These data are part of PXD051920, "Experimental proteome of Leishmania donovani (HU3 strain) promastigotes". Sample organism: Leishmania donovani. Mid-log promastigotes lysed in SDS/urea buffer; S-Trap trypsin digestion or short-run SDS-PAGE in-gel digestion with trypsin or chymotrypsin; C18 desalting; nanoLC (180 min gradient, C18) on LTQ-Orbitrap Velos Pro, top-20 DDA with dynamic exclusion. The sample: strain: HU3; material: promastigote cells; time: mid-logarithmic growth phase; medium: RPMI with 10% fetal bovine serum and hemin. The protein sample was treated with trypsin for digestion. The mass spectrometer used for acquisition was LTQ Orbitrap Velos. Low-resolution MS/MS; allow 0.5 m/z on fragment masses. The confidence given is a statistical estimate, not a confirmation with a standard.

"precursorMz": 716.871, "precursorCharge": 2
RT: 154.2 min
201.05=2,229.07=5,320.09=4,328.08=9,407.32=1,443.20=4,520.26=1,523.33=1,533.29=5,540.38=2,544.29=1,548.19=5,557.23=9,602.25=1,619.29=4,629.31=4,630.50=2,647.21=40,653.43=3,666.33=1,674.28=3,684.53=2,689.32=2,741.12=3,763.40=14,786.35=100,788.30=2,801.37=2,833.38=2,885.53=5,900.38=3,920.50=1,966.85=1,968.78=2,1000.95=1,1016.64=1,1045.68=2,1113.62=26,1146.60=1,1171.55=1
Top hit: DGFPMVPGVLASSR
ID confidence: 0.99
Share of listed intensity explained: 77%; Bonds covered: 6 of 13; Order taken from the database: D1-F3, P4-M5, P7-G8, L10-S12, S13-R14
Fragment assignments:
201.05=2 <unknown>,229.07=5 <unknown>,320.09=4 <b3>,328.08=9 <unknown>,407.32=1 <unknown>,443.20=4 <y9^2>,520.26=1 <unknown>,523.33=1 <unknown>,533.29=5 <y5>,540.38=2 <unknown>,544.29=1 <unknown>,548.19=5 <b5>,557.23=9 <y11^2>,602.25=1 <unknown>,619.29=4 <a6>,629.31=4 <b6-18>,630.50=2 <b6-18+i>,647.21=40 <b6>,653.43=3 <unknown>,666.33=1 <unknown>,674.28=3 <unknown>,684.53=2 <unknown>,689.32=2 <unknown>,741.12=3 <unknown>,763.40=14 <unknown>,786.35=100 <y8>,788.30=2 <unknown>,801.37=2 <b8>,833.38=2 <unknown>,885.53=5 <y9>,900.38=3 <b9>,920.50=1 <unknown>,966.85=1 <unknown>,968.78=2 <unknown>,1000.95=1 <unknown>,1016.64=1 <unknown>,1045.68=2 <unknown>,1113.62=26 <y11>,1146.60=1 <unknown>,1171.55=1 <b12>